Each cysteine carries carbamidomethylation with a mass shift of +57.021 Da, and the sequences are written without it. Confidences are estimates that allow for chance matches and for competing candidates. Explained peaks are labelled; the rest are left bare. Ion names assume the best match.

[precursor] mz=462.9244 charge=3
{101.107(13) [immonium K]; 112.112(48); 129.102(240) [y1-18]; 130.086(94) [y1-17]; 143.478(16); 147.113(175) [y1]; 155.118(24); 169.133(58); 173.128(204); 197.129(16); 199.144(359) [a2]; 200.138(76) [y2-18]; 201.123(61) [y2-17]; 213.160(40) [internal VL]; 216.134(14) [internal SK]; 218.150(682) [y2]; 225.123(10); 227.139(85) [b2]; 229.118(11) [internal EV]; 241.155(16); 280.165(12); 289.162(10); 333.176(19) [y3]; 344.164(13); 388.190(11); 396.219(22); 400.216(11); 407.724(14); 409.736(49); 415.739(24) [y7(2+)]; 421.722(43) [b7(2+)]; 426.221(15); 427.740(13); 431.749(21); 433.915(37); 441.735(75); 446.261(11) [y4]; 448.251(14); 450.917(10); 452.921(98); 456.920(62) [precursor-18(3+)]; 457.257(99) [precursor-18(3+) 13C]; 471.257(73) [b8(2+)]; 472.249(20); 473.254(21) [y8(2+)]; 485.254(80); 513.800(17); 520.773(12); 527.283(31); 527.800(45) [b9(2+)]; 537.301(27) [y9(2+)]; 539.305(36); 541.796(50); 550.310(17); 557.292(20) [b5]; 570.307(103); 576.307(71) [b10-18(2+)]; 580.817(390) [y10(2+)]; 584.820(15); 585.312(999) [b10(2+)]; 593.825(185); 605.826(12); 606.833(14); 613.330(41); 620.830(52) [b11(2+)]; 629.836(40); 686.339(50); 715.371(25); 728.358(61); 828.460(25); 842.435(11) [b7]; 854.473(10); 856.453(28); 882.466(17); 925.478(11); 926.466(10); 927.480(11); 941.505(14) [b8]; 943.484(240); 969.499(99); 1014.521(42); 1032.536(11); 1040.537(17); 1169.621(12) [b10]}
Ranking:
- [Delta:H(2)C(2)]-SLSKDREVLDAK (high, 85%)
- something else (very low, 15%)
Monoisotopic mass: 1385.7514 Da
Mass error: -0.1 ppm
Explained intensity: 64%
Backbone bonds with an ion: 9 of 11
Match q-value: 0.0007
Protein's organism: Caenorhabditis elegans
Observed mass: 1385.751 Da

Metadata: This sample is of Caenorhabditis elegans origin. Recorded for this sample: treatment: BS3 cross-linking; dose: 0.5 mM BS3; extract: in-gel trypsin digest of cross-linked bands. The proteins underwent trypsin digestion. These spectra were measured on Orbitrap Ascend.